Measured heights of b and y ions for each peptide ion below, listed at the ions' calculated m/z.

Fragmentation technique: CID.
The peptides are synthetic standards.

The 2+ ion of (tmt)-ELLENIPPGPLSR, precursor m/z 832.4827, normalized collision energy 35
1489.846 (2) (b12)
1305.753 (11) (y12)
1192.677 (14) (b9)
1079.584 (17) (y10)
1038.603 (4) (b7)
950.542 (22) (y9)
941.551 (73) (b6)
836.499 (2) (y8)
723.415 (100) (y7)
714.424 (34) (b4)
626.362 (10) (y6)
585.381 (20) (b3)
529.309 (6) (y5)
472.297 (26) (b2)
359.213 (16) (b1)

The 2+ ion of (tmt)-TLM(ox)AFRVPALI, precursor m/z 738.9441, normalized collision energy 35
1345.786 (1) (b10)
1232.702 (5) (b9)
1146.670 (18) (y10)
1064.612 (22) (b7)
1033.586 (18) (y9)
965.544 (9) (b6)
886.551 (31) (y8)
815.514 (20) (y7)
809.443 (9) (b5)
673.397 (100) (b10(2+))
668.445 (20) (y6)
662.374 (15) (b4)
616.855 (43) (b9(2+))
591.337 (12) (b3)
581.336 (9) (b8(2+))
532.810 (24) (b7(2+))
517.297 (1) (y9(2+))
512.344 (11) (y5)
483.276 (43) (b6(2+))
444.302 (30) (b2)
413.276 (24) (y4)
331.218 (31) (b1)
245.186 (5) (y2)

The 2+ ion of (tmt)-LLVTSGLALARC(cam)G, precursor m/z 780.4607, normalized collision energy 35
1217.667 (32) (y12)
1168.750 (5) (b10)
1104.583 (31) (y11)
1097.713 (8) (b9)
1005.515 (47) (y10)
984.629 (18) (b8)
913.592 (14) (b7)
904.467 (18) (y9)
817.435 (12) (y8)
800.508 (13) (b6)
760.413 (5) (y7)
743.486 (100) (b5)
662.929 (15) (b11(2+))
656.454 (11) (b4)
647.329 (9) (y6)
576.292 (7) (y5)
555.407 (26) (b3)
552.795 (1) (y11(2+))
463.208 (4) (y4)
456.338 (37) (b2)
392.171 (4) (y3)
343.254 (28) (b1)

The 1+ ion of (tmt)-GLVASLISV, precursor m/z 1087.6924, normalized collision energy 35
970.613 (40) (b8)
883.581 (100) (b7)
770.497 (75) (b6)
657.413 (38) (b5)
570.381 (21) (b4)
499.344 (18) (b3)
400.276 (8) (b2)

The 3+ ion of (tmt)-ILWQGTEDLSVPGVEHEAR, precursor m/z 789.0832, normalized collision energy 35
1471.799 (8) (b11)
1372.731 (3) (b10)
1308.654 (1) (y12)
1285.699 (3) (b9)
1193.627 (1) (y11)
1172.615 (12) (b8)
1096.065 (4) (b18(2+))
1080.543 (9) (y10)
1060.547 (6) (b17(2+))
1057.588 (6) (b7)
1011.998 (4) (y18(2+))
996.025 (3) (b16(2+))
993.511 (6) (y9)
955.456 (1) (y17(2+))
928.545 (6) (b6)
894.443 (100) (y8)
862.416 (1) (y16(2+))
827.498 (3) (b5)
798.387 (2) (y15(2+))
797.390 (6) (y7)
770.476 (25) (b4)
769.876 (5) (y14(2+))
740.369 (4) (y6)
654.831 (2) (y12(2+))
642.418 (14) (b3)
641.300 (6) (y5)
597.317 (3) (y11(2+))
540.775 (1) (y10(2+))
512.258 (5) (y4)
497.259 (3) (y9(2+))
456.338 (7) (b2)
447.725 (34) (y8(2+))
375.199 (1) (y3)
343.254 (4) (b1)
246.156 (2) (y2)

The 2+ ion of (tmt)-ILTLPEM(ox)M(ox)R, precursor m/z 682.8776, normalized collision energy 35
1190.636 (5) (b8)
1043.601 (12) (b7)
1022.501 (62) (y8)
909.417 (40) (y7)
896.565 (94) (b6)
808.369 (20) (y6)
767.523 (2) (b5)
695.285 (41) (y5)
670.470 (100) (b4)
598.232 (7) (y4)
557.386 (58) (b3)
469.190 (32) (y3)
456.338 (55) (b2)
455.212 (5) (y7(2+))
404.688 (36) (y6(2+))
343.254 (66) (b1)